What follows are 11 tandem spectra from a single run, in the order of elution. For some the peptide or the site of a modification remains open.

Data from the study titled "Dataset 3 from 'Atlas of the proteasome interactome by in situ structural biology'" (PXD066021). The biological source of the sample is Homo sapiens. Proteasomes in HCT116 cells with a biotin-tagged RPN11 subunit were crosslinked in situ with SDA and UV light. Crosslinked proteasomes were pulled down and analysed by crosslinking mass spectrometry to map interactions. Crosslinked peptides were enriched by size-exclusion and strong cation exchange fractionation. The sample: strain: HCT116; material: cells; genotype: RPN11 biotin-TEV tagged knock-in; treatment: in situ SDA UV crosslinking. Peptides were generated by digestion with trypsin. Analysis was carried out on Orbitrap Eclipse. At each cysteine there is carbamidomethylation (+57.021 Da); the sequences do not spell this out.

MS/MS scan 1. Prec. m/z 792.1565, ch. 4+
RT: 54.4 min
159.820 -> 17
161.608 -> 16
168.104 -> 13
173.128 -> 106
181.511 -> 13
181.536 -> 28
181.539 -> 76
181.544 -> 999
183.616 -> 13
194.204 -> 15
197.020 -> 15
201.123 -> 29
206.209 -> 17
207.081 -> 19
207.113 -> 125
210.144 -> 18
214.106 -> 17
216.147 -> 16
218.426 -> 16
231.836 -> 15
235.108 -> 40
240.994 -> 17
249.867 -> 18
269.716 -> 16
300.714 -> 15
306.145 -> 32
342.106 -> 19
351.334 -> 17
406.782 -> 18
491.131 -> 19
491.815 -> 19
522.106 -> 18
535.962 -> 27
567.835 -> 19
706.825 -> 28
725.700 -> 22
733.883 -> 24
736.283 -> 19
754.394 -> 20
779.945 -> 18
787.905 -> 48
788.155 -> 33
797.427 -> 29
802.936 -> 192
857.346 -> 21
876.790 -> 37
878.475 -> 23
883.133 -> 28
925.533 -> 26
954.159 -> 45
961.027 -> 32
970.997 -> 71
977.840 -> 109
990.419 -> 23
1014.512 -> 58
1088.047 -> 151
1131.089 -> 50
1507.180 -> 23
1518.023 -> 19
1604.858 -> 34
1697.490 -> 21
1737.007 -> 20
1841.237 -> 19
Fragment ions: {"207.113": "a2", "235.108": "b2", "306.145": "b3", "754.394": "y20+++", "787.905": "precursor-NH3++++", "788.155": "precursor-NH3++++ 13C", "802.936": "y14++", "876.790": "b24+++", "878.475": "y7", "954.159": "y25+++", "977.840": "y26+++", "1131.089": "y20++", "1604.858": "y14"}
Candidates, best first:
#1 SFASQQQKPEDTTIPSTELAKQVIEYAR, 60%
#2 other, 40%
Neutral mass: 3164.597 Da

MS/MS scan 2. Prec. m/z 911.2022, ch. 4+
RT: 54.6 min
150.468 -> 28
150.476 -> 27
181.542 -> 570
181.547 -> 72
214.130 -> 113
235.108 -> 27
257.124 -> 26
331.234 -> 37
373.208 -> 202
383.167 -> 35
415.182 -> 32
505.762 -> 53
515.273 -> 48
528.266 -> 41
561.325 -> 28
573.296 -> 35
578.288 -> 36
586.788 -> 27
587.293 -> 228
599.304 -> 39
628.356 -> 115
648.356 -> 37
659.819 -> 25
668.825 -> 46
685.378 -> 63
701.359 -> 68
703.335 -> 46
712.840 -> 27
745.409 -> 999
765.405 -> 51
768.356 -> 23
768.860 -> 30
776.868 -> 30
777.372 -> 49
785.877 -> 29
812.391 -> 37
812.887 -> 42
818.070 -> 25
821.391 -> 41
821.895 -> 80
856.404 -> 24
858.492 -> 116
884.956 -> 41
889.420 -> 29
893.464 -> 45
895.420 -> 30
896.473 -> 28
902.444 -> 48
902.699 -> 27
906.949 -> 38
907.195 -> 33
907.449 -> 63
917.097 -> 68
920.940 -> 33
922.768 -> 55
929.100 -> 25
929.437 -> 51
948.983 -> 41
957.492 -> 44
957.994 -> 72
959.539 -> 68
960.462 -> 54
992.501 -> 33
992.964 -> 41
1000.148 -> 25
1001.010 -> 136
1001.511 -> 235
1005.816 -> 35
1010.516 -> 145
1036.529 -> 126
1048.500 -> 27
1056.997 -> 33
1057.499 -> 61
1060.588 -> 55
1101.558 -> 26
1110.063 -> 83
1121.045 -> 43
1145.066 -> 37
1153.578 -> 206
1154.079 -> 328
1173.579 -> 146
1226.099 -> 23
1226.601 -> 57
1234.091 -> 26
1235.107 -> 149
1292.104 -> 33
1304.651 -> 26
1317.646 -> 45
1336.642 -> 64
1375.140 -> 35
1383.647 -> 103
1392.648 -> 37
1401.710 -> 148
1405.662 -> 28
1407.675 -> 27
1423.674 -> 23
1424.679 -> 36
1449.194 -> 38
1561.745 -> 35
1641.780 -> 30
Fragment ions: {"214.130": "b2", "235.108": "int. SF", "257.124": "int. QQ", "331.234": "y3", "373.208": "y7++", "383.167": "int. GPNN", "415.182": "int. PSTE", "505.762": "b9++", "515.273": "b4", "528.266": "int. PSTEL", "561.325": "y5", "578.288": "b10-H2O++", "587.293": "b10++", "599.304": "int. PSTELA", "628.356": "b5", "648.356": "y6", "659.819": "b11-H2O++", "668.825": "b11++", "685.378": "b6", "701.359": "y13++", "703.335": "b12-H2O++", "745.409": "y7", "765.405": "y14++", "776.868": "b13-H2O++", "777.372": "b13-H2O++ 13C", "785.877": "b13++", "812.391": "b14-H2O++", "812.887": "b14-NH3++", "821.391": "b14++", "821.895": "b14++ 13C", "856.404": "b15-NH3++", "858.492": "y8", "884.956": "y16-NH3++", "893.464": "y16++", "896.473": "b8", "906.949": "precursor-NH3++++", "907.195": "precursor-NH3++++ 13C", "907.449": "precursor-NH3++++ 13C2", "948.983": "y17-NH3++", "957.492": "y17++", "957.994": "y17++ 13C", "959.539": "y9", "992.501": "b9-H2O", "992.964": "b17++", "1001.010": "y18++", "1001.511": "y18++ 13C", "1010.516": "b9", "1036.529": "y19++", "1056.997": "b18++", "1057.499": "b18++ 13C", "1060.588": "y10", "1101.558": "y20-NH3++", "1110.063": "y20++", "1121.045": "b19++", "1145.066": "y21-NH3++", "1153.578": "y21++", "1154.079": "y21++ 13C", "1173.579": "b10", "1226.099": "y22-H2O++", "1226.601": "y22-NH3++", "1234.091": "b21++", "1235.107": "y22++", "1304.651": "y12", "1336.642": "b11", "1383.647": "b24-H2O++", "1392.648": "b24++", "1401.710": "y13", "1405.662": "b12-H2O", "1423.674": "b12", "1424.679": "b12 13C", "1449.194": "b25++", "1641.780": "b14"}
Candidates, best first:
#1 RGW[+15.9949]VLGPNNYYSFASQQQKPEDTTIPSTELAK, 70%
#2 other, 30%
Neutral mass: 3640.780 Da

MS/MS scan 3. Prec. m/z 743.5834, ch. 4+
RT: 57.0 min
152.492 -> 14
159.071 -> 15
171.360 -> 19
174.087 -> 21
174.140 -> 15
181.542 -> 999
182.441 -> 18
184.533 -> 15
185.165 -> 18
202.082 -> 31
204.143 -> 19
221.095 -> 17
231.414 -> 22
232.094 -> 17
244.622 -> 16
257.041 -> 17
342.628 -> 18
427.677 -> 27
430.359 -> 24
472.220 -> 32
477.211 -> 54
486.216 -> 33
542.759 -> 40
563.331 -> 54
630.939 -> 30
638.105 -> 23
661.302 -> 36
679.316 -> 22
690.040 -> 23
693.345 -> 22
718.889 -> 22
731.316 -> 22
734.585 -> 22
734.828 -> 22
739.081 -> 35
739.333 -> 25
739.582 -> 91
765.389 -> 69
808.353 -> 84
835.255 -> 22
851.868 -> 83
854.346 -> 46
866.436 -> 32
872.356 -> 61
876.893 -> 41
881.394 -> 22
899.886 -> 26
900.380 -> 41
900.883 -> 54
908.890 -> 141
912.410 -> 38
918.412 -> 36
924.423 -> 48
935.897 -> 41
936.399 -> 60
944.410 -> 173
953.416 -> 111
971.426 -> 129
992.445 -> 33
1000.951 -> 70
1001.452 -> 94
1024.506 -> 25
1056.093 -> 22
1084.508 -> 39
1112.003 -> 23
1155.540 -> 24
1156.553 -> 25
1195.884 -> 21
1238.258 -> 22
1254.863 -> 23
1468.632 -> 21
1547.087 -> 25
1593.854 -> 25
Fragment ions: {"174.087": "int. NS-CO", "202.082": "int. NS", "427.677": "b8-H2O++", "477.211": "b9-H2O++", "486.216": "b9++", "542.759": "b10++", "563.331": "y4", "661.302": "y11++", "739.081": "precursor-H2O++++", "739.333": "precursor-NH3++++", "765.389": "y6", "808.353": "y13++", "851.868": "y14++", "854.346": "b8-H2O", "866.436": "y7", "872.356": "b8", "876.893": "y15-CH4SO++", "899.886": "y15-H2O++", "900.380": "y15-NH3++", "900.883": "y15-NH3++ 13C", "908.890": "y15++", "912.410": "y16-CH4SO++", "935.897": "y16-NH3++", "936.399": "y16-NH3++ 13C", "944.410": "y16++", "953.416": "b9-H2O", "971.426": "b9", "992.445": "y17-NH3++", "1000.951": "y17++", "1001.452": "y17++ 13C", "1024.506": "y9", "1084.508": "b10", "1155.540": "b11", "1156.553": "b11 13C", "1468.632": "y12"}
Candidates, best first:
#1 N[+0.9840]SVCHTATVIANSFM[+15.9949]HCGTTSDQFLR, 55%
#2 other, 45%
Neutral mass: 2970.304 Da

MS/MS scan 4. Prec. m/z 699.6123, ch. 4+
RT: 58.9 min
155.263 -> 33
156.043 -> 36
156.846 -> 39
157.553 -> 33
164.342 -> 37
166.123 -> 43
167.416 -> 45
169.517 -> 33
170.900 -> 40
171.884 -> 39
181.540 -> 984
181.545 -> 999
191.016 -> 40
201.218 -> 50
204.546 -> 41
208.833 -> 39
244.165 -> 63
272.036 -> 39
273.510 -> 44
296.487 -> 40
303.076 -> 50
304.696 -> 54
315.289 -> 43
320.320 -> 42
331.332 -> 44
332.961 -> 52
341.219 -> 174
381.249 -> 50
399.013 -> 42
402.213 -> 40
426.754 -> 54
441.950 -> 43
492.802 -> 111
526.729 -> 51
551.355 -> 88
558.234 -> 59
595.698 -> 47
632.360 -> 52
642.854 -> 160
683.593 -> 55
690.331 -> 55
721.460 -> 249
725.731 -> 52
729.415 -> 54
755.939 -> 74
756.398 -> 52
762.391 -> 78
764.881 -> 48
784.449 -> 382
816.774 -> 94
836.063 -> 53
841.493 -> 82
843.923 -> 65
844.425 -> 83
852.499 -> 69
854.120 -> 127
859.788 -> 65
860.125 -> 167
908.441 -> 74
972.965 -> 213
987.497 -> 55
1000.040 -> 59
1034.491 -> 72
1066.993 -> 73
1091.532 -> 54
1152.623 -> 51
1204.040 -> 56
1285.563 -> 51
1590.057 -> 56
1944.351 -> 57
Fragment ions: {"492.802": "y9++", "558.234": "b11++", "642.854": "y12++", "755.939": "y14++", "784.449": "y15++", "816.774": "y24+++", "859.788": "y25+++", "860.125": "y25+++ 13C", "1000.040": "y19++", "1285.563": "b13"}
Candidates, best first:
#1 AM[+15.9949]EAIGHAGTCLGILANDGVLLAAERR, 85%
#2 other, 15%
Mass error: -0.6 ppm; Bond coverage: 8 of 26; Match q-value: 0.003; Neutral mass: 2794.420 Da; Termini: one end was not made by the enzyme; Order taken from the database: A1-M2, A4-A8, G9-C11, A16-D18, G19-R27

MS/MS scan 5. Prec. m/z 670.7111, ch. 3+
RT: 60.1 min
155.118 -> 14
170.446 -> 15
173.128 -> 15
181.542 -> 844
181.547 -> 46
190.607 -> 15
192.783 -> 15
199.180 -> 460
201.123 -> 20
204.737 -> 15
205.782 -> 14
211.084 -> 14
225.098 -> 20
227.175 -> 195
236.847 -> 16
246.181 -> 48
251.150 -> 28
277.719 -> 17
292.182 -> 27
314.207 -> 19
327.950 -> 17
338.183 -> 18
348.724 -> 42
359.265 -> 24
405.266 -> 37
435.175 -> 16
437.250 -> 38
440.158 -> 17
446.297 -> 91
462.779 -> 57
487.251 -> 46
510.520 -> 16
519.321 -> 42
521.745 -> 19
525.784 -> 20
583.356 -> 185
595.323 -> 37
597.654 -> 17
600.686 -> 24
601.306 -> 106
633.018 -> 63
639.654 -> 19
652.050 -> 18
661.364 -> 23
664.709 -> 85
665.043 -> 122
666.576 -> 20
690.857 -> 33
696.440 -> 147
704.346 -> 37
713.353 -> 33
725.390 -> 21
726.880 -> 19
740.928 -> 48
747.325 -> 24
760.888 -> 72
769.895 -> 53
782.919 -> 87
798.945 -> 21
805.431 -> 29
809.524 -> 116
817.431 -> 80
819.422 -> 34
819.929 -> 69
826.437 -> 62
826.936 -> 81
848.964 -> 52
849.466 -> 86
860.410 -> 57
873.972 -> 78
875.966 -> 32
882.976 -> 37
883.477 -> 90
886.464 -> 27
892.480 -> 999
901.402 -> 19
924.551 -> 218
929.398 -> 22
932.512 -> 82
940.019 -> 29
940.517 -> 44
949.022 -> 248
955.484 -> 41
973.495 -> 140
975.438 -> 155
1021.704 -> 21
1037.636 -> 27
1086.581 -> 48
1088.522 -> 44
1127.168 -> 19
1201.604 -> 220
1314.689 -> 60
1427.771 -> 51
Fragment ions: {"173.128": "int. LS-CO", "199.180": "a2", "201.123": "int. LS", "225.098": "int. HS", "227.175": "b2", "246.181": "y2", "251.150": "int. LH", "292.182": "y5++", "314.207": "b3", "338.183": "int. LHS", "348.724": "y6++", "359.265": "y3", "405.266": "y7++", "437.250": "int. HSIV", "446.297": "y4", "462.779": "y8++", "487.251": "b9++", "519.321": "y9++", "583.356": "y5", "595.323": "y16+++", "601.306": "b11++", "633.018": "y17+++", "664.709": "precursor-H2O+++", "665.043": "precursor-NH3+++", "696.440": "y6", "740.928": "y13++", "782.919": "b14++", "809.524": "y7", "817.431": "b15-H2O++", "826.437": "b15++", "826.936": "b15++ 13C", "848.964": "y15++", "849.466": "y15++ 13C", "873.972": "b16-H2O++", "882.976": "b16++", "883.477": "y16-H2O++", "886.464": "b8", "892.480": "y16++", "924.551": "y8", "932.512": "b17++", "940.019": "y17-H2O++", "940.517": "y17-NH3++", "949.022": "y17++", "955.484": "b9-H2O", "973.495": "b9", "1037.636": "y9", "1086.581": "b10", "1201.604": "b11", "1314.689": "b12", "1427.771": "b13"}
Candidates, best first:
#1 LLSTDREASIDILHSIVK, 99%
Mass error: -2.1 ppm; Bond coverage: 14 of 17; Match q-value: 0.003; Neutral mass: 2009.111 Da; Termini: one end was not made by the enzyme; Order taken from the database: T4-D5, R6-A8

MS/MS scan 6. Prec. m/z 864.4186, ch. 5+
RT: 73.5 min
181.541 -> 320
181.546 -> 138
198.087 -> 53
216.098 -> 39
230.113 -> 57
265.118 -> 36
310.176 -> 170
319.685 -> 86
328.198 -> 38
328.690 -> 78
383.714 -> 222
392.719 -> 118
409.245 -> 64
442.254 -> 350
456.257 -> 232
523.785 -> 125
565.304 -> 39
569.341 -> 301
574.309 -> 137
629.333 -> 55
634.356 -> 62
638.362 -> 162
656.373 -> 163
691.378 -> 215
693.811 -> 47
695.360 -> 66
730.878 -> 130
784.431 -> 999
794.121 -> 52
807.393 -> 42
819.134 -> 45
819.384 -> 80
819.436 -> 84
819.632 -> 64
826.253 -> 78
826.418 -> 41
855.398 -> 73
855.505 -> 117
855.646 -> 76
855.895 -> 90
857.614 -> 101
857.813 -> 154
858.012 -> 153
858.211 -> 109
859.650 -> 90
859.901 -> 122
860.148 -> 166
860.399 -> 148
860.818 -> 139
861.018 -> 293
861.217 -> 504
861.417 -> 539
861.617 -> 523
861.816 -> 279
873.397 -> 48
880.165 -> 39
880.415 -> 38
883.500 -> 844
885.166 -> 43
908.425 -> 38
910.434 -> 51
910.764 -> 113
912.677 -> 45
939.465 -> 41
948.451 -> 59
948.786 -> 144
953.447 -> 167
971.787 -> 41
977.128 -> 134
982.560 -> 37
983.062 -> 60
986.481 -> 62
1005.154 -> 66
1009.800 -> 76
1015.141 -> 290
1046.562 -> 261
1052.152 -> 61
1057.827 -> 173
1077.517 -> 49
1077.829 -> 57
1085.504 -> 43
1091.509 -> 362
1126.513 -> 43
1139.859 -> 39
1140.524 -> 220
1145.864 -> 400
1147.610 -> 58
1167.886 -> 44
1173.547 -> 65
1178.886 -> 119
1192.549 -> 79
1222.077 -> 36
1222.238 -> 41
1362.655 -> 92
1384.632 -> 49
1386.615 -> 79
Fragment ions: no assignments
Candidates, best first: none found
Neutral mass: 4317.057 Da

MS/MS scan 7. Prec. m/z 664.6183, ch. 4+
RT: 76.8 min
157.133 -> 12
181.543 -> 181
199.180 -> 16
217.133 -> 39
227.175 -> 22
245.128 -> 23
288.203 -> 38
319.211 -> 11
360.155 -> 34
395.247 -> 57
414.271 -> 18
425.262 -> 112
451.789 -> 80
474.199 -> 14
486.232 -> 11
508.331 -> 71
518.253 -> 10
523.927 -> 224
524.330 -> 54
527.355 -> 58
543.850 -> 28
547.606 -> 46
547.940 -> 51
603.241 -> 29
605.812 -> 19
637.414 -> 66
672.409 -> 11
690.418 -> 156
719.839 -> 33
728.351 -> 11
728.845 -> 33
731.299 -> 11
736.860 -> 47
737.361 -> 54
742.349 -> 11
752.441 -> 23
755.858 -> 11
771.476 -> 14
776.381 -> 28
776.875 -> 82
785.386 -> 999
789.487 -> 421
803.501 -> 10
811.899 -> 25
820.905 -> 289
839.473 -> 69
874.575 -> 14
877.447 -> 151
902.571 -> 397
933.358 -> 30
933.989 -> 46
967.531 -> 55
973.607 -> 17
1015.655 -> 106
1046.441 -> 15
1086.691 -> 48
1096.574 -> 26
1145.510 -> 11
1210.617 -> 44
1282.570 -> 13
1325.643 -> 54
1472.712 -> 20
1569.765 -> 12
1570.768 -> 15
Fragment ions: {"217.133": "int. PF-CO", "245.128": "int. PF", "360.155": "int. PFD", "414.271": "int. KSVV", "451.789": "b8++", "474.199": "int. PFDN", "486.232": "y12+++", "508.331": "b9++", "523.927": "y13+++", "524.330": "y4", "527.355": "b5", "543.850": "b10++", "547.606": "y14+++", "547.940": "y14+++ 13C", "603.241": "int. PFDNE", "719.839": "y12-H2O++", "728.845": "y12++", "731.299": "int. PFDNEQ", "776.381": "y13-H2O++", "776.875": "y13-NH3++", "785.386": "y13++", "803.501": "b7", "811.899": "y14-H2O++", "820.905": "y14++", "874.575": "a8", "877.447": "y15++", "902.571": "b8", "1015.655": "b9", "1086.691": "b10", "1569.765": "y13", "1570.768": "y13 13C"}
Candidates, best first:
#1 LKSVVLYVIALPFDNEQSDLVHR, 60%
#2 LKSVVLYVILAPFDNEQSDLVHR, 10%
#3 other, 30%
Neutral mass: 2654.444 Da

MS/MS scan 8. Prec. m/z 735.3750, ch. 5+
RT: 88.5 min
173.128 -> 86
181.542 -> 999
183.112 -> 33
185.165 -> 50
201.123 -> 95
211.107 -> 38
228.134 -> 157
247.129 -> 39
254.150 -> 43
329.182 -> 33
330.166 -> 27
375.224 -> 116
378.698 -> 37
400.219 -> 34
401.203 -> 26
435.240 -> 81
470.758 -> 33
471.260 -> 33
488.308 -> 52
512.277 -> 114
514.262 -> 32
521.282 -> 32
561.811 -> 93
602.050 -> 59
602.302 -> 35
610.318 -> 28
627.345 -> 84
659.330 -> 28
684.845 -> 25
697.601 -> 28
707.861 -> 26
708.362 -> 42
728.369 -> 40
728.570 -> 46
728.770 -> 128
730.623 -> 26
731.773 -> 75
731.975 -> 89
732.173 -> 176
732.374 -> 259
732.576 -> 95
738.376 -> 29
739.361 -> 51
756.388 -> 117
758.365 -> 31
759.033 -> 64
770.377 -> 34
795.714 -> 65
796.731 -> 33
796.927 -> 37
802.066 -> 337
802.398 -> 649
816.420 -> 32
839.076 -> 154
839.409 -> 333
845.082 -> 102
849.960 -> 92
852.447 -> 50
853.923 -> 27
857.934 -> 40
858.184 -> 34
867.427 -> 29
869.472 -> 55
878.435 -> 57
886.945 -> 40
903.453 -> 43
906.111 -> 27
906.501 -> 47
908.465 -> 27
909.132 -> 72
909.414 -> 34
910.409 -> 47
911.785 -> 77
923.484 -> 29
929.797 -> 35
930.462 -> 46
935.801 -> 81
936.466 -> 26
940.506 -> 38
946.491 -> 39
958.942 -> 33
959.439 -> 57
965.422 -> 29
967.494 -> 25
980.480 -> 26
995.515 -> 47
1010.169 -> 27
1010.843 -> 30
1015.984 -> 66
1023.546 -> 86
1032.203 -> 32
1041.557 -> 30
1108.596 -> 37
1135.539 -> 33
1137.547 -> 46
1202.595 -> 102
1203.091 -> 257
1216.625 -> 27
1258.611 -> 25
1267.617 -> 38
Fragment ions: {"211.107": "b2-NH3", "228.134": "b2", "247.129": "y2", "329.182": "int. TNI", "375.224": "y3", "400.219": "b4", "471.260": "y8-NH3++", "488.308": "y4", "514.262": "b5", "610.318": "b6-NH3", "627.345": "b6", "731.773": "precursor-H2O^5", "731.975": "precursor-NH3^5", "732.173": "precursor-NH3^5 13C", "732.374": "precursor-NH3^5 13C2", "732.576": "precursor-NH3^5 13C3", "738.376": "b7-H2O", "739.361": "b7-NH3", "756.388": "b7", "796.927": "y13++", "802.398": "y20+++", "845.082": "y21+++", "852.447": "b8-NH3", "853.923": "y14-NH3++", "869.472": "b8", "911.785": "y23+++", "923.484": "b9-NH3", "940.506": "b9", "1023.546": "b10-H2O", "1041.557": "b10", "1203.091": "y20++", "1216.625": "y10", "1258.611": "y21-NH3++"}
Candidates, best first:
#1 LNATNIELATVQPGQN[+0.9840]FHMFTKEELEEVIKDI, 40%
#2 LNATNIELATVQPGQ[+0.9840]NFHMFTKEELEEVIKDI, 30%
#3 LNATNIELATVQ[+0.9840]PGQNFHMFTKEELEEVIKDI, 15%
Neutral mass: 3671.839 Da

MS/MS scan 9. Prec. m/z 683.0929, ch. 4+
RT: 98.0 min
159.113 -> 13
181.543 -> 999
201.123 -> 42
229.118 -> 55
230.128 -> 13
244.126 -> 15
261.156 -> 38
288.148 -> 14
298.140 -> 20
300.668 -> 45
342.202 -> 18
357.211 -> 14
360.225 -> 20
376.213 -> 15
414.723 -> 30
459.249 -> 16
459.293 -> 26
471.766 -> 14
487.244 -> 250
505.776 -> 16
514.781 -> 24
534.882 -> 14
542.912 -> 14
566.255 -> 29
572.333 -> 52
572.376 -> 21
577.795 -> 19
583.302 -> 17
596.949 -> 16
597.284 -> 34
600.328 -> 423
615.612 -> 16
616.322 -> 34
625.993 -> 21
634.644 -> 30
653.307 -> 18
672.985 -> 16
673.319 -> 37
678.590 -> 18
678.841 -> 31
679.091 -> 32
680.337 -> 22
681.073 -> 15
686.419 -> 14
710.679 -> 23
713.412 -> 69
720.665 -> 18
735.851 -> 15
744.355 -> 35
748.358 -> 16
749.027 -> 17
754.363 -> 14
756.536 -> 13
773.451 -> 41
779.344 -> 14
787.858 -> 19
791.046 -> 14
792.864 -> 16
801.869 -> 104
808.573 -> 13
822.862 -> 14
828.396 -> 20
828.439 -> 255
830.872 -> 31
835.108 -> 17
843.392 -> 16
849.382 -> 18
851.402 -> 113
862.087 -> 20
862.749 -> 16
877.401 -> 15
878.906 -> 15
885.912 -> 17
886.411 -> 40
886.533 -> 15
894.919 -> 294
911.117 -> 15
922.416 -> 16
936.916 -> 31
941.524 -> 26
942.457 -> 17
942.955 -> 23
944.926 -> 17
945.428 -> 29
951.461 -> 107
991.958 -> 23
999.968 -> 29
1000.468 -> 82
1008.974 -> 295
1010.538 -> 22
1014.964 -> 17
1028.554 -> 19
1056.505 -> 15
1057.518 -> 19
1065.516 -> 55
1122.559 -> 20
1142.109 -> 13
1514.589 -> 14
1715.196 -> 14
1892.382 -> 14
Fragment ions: {"201.123": "int. LS", "229.118": "int. LD", "244.126": "b4++", "261.156": "y2", "288.148": "b2", "300.668": "b5++", "342.202": "int. LLD", "357.211": "b6++", "360.225": "y3", "414.723": "b7++", "459.249": "a4", "459.293": "y4", "487.244": "b4", "505.776": "b9-H2O++", "514.781": "b9++", "572.333": "a5", "572.376": "y5", "583.302": "b5-NH3", "600.328": "b5", "678.590": "precursor-H2O++++", "678.841": "precursor-NH3++++", "679.091": "precursor-NH3++++ 13C", "686.419": "y6", "713.412": "b6", "744.355": "y13++", "773.451": "y7", "792.864": "y14-H2O++", "801.869": "y14++", "828.439": "b7", "851.402": "y15++", "885.912": "y16-H2O++", "886.411": "y16-NH3++", "886.533": "y8", "894.919": "y16++", "922.416": "b16++", "941.524": "b8", "942.457": "y17-H2O++", "942.955": "y17-NH3++", "951.461": "y17++", "999.968": "y18-H2O++", "1000.468": "y18-NH3++", "1008.974": "y18++", "1010.538": "b9-H2O", "1028.554": "b9", "1056.505": "y19-H2O++", "1065.516": "y19++"}
Candidates, best first:
#1 RMAQLLDLSVDESEAFLSNLVVNK with a calcium ion in place of two protons (+37.947 Da) (unlocalised), 90%
Neutral mass: 2728.342 Da

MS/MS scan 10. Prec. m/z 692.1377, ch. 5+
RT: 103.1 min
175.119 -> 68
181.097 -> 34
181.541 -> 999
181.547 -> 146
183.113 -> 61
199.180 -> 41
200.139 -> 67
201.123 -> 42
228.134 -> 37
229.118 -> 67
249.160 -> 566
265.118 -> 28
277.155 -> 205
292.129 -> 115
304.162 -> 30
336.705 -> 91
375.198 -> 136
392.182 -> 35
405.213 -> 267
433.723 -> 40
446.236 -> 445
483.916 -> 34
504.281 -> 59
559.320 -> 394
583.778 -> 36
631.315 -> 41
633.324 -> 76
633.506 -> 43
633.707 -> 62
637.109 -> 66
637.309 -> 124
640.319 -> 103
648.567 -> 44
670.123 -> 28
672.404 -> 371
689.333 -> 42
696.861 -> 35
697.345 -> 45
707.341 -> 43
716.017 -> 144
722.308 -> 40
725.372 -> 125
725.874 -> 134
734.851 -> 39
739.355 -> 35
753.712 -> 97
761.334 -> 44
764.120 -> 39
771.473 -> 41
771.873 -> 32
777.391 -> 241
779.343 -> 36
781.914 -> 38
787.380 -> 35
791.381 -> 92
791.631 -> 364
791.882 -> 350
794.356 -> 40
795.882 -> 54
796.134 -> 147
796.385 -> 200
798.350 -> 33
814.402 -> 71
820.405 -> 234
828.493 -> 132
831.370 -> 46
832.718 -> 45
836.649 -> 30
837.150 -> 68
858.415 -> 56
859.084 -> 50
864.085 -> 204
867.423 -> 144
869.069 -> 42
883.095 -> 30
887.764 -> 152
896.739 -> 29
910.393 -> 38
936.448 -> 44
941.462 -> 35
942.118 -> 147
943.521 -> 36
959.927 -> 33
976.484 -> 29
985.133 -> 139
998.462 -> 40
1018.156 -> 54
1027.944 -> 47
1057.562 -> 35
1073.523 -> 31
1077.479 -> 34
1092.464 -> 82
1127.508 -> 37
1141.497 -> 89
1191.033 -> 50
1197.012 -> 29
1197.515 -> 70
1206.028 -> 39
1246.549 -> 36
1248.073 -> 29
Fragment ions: no assignments
Candidates, best first: no peptide assigned
Neutral mass: 3455.652 Da

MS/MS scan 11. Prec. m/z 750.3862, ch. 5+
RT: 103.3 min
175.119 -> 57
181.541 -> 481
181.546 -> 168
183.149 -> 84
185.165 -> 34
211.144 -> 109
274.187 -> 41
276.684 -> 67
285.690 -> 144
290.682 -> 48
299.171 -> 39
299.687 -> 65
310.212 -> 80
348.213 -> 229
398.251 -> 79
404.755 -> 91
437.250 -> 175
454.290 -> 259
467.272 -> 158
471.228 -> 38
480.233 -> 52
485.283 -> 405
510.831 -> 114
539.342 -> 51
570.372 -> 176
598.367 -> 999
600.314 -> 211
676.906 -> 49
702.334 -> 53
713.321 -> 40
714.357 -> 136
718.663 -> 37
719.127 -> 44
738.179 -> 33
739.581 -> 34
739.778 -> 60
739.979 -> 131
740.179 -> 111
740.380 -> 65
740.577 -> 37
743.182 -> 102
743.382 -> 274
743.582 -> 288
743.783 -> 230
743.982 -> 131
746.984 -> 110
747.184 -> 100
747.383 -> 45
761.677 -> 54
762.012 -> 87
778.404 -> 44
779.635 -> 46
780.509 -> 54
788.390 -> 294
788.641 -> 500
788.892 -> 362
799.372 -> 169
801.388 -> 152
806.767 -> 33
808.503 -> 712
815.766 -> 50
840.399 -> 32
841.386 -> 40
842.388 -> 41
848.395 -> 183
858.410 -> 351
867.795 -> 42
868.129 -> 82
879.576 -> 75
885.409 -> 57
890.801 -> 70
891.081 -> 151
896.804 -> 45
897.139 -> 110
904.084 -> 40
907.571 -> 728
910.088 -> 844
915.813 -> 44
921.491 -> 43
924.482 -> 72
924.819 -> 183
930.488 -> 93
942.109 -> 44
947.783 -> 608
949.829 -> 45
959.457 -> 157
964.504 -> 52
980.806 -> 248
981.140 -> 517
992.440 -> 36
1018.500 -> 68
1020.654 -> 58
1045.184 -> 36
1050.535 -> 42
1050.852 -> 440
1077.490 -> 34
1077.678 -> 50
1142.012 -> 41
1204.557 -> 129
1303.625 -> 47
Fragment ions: {"175.119": "y1", "274.187": "y2", "290.682": "b5-H2O++", "299.171": "int. IGQ", "299.687": "b5++", "310.212": "int. PLV", "348.213": "b6++", "398.251": "b3", "404.755": "b7++", "437.250": "y3", "454.290": "b8++", "467.272": "b4-H2O", "471.228": "y8-H2O++", "480.233": "y8++", "485.283": "b4", "510.831": "b9++", "539.342": "b10++", "570.372": "a5", "598.367": "b5", "600.314": "y4", "676.906": "b12++", "714.357": "y5", "746.984": "precursor-NH3^5", "747.184": "precursor-NH3^5 13C", "747.383": "precursor-NH3^5 13C2", "780.509": "a7", "801.388": "y6", "808.503": "b7", "840.399": "y7-H2O", "841.386": "y7-NH3", "842.388": "y7-NH3 13C", "858.410": "y7", "879.576": "a8", "907.571": "b8", "959.457": "y8", "992.440": "y18++", "1020.654": "b9", "1077.490": "y20++", "1077.678": "b10", "1142.012": "y21++", "1204.557": "y11", "1303.625": "y12"}
Candidates, best first:
#1 RIQSIPLVIGQFLEAVDQNTAIVGSTTGSNYYVR plus a calcium ion in place of two protons (+37.947 Da), site not determined, 90%
Neutral mass: 3746.895 Da